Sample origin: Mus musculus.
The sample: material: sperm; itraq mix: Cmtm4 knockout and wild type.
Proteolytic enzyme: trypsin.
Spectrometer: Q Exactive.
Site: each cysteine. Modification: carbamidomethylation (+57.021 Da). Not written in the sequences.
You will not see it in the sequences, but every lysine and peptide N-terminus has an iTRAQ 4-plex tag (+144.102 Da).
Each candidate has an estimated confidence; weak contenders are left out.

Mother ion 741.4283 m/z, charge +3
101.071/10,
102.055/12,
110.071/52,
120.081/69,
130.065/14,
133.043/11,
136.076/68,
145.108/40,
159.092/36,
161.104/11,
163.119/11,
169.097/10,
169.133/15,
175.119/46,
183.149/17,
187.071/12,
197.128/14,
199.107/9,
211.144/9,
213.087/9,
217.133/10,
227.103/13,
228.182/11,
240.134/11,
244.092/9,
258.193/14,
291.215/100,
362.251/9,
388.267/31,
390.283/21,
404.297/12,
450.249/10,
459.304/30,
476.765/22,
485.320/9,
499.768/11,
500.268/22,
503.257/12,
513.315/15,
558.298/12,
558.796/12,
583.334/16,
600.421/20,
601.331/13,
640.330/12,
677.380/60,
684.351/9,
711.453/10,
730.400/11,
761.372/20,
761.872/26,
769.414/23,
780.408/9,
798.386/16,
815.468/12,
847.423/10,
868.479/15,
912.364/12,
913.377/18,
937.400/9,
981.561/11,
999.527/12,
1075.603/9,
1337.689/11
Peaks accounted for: [(101.071, "imm Q"), (102.055, "imm E"), (145.108, "tag ion"), (159.092, "imm W"), (291.215, "y1"), (390.283, "y2"), (583.334, "b5"), (600.421, "y4"), (711.453, "y5-NH3"), (769.414, "b6"), (868.479, "b7"), (981.561, "b8")]
Candidate sequences:
- VPAGNWVLIEGVDQPIVK | 0.90
Formula: C98[13C]6H168N24[15N]2O27; Calculated mass: 2221.2714 Da; Share of listed intensity explained: 25%; Bonds covered: 7 of 17; Source protein: 116 kDa U5 small nuclear ribonucleoprotein component (Eftud2, O08810); Residues: 543-560; Protein's organism: Mus musculus; Measured neutral mass: 2221.263 Da; Stretches of unproven order: V1-N5, I9-Q14, P15-I16